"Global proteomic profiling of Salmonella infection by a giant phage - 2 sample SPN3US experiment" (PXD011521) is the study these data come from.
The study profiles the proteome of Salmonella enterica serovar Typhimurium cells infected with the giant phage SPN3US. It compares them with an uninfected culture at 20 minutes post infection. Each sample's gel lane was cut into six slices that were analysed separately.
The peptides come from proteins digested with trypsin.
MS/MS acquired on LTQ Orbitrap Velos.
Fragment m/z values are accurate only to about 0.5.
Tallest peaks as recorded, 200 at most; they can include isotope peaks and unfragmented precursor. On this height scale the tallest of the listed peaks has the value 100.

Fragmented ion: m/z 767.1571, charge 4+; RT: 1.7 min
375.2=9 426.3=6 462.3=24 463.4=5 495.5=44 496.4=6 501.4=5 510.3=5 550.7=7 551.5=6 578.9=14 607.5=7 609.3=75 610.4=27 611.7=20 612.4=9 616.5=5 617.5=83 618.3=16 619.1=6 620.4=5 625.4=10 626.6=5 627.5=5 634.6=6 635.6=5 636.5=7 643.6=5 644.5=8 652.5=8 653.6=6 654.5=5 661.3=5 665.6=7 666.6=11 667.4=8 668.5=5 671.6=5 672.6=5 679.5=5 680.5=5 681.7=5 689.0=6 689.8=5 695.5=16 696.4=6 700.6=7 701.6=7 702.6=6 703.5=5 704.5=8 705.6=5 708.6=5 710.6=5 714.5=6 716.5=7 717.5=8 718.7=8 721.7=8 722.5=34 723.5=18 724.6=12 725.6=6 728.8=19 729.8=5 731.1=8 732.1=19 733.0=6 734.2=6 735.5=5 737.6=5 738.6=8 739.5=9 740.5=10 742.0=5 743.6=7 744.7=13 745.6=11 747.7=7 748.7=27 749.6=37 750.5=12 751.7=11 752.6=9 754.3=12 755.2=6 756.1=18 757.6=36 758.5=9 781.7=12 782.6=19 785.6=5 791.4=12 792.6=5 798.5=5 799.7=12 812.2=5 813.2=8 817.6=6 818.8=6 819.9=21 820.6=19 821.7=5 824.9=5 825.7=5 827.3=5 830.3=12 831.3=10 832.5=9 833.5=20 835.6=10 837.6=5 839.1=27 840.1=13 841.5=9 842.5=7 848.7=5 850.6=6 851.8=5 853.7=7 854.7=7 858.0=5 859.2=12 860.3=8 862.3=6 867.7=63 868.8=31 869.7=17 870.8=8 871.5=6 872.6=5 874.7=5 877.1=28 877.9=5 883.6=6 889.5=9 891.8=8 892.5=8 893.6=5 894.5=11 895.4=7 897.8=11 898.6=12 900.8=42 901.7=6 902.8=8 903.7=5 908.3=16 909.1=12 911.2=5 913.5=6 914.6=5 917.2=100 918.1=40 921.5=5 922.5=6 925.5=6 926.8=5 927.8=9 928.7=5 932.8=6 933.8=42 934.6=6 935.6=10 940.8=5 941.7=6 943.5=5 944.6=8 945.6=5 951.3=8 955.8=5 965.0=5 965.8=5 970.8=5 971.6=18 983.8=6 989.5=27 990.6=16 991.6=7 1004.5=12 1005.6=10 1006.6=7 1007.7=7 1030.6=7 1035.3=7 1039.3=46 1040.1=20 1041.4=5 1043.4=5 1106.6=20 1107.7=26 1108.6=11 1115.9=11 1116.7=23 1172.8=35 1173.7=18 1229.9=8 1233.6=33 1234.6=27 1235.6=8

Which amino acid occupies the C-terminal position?
Arginine, i.e. R.

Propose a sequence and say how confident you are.
LANQHNIPLVIDNAYGVPFPGIIFSEAR
Confidence in the match: 0.99

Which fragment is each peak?
b17++ 917.2, y11++ 617.5, y5 609.3, b16++ 867.7, b19++ 1039.3, y9++ 495.5, b14++ 757.6, b22++ 1172.8, y6 722.5, y11 1233.6, y9 989.5, y11 M+1 1234.6, b15++ 839.1, y5 M+1 610.4, y4 462.3, y6 M+1 723.5, y9 M+1 990.6, b7 791.4, y3 375.2, y4 M+1 463.4